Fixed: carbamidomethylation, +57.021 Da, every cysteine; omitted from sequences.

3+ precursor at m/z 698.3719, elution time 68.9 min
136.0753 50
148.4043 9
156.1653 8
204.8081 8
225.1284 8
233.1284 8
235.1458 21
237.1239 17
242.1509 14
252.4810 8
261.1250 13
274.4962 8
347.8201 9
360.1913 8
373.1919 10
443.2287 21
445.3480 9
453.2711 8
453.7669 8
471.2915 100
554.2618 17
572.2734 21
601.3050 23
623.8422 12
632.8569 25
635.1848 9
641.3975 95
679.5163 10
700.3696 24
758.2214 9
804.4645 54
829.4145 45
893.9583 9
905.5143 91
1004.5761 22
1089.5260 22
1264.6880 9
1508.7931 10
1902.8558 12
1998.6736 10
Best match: EMLQVVEPYVTYGIPNLK, 90%
Modifications: none
Formula: C97H153N21O28S
Monoisotopic mass: 2092.0915 Da
Backbone bonds with an ion: 8 of 17
Protein: Large ribosomal subunit protein uL30C (rpl701, O60143)
Residues: 133-150
Order not shown by the fragments: E1-V5, P8-Y9, G13-I14, P15-K18
Ions assigned:
136.0753	immonium Y
233.1284	internal-PY-CO
242.1509	internal-LQ
261.1250	internal-PY
360.1913	internal-PYV
373.1919	internal-MLQ
471.2915	y4+
601.3050	b5+
623.8422	y11-H2O++
632.8569	y11++
641.3975	y6+
700.3696	b6+
804.4645	y7+
829.4145	b7+
905.5143	y8+
1004.5761	y9+
1089.5260	b9+
1264.6880	y11+

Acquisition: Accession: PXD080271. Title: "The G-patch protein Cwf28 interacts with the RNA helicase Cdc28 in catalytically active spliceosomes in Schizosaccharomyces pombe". Sample organism: Schizosaccharomyces pombe. Digestion protease: trypsin. MS instrument: LTQ Orbitrap Elite | fragmentation: HCD.